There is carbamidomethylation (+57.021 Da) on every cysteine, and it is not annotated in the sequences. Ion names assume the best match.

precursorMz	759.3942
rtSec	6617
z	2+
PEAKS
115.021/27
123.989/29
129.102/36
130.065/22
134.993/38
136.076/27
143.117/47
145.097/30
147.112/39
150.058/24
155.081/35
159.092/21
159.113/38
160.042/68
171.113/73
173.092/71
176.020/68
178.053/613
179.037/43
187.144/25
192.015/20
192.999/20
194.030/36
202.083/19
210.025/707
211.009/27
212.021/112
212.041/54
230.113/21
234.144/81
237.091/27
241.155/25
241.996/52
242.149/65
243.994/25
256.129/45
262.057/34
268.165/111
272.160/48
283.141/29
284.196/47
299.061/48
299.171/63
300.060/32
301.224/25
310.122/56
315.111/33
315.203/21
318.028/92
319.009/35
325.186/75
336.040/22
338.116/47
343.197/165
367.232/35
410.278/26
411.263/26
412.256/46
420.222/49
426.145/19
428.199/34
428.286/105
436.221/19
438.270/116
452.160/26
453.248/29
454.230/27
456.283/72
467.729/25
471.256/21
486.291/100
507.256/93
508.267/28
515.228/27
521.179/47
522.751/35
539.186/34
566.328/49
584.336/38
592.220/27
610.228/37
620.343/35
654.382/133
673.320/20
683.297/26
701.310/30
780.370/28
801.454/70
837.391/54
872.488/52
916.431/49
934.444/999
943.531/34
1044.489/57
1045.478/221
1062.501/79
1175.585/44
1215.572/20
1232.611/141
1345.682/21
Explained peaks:
ion	m/z
y1	147.112
y2	234.144
y3	420.222
y4	507.256
y5	620.343
y6	780.370
y7	837.391
y8	934.444
y8^2	467.729
y9	1062.501
y10	1175.585
y11	1232.611
y12	1345.682
b2	173.092
b4	343.197
b5	456.283
b6	584.336
y1-18	129.102
y8-18	916.431
y9-18	1044.489
y9-17	1045.478
y9-18^2	522.751
y11-17	1215.572
b2-18	155.081
b3-18	268.165
b4-18	325.186
b5-18	438.270
b6-18	566.328
a2	145.097
a4	315.203
a5	428.286
int LG-28	143.117
int LG	171.113
int LQ	242.149
int TLG	272.160
int QPG	283.141
int LGL	284.196
int GLQ	299.171
int PGC	315.111
int LGLQ	412.256
int PGCLS	515.228
int PGCLSW	701.310
immonium W	159.092
What it could be:
#1 ATLGLQPGCLSWSK	high
Calculated monoisotopic mass: 1516.7708 Da | Cleavages seen: 12 of 13 | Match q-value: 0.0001 | Measured neutral mass: 1516.774 Da

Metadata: Organism: Drosophila melanogaster. Whole flies lysed, anti-GFP immunoprecipitation (uMACS), methanol/ammonium acetate precipitation, reduction-alkylation, trypsin digestion; nanoLC C18 reversed-phase, Q Exactive Plus, positive mode DDA, HCD; spectral counting. Conditions of this sample: material: whole adult flies; extract: anti-GFP immunoprecipitate. The digest was prepared with trypsin.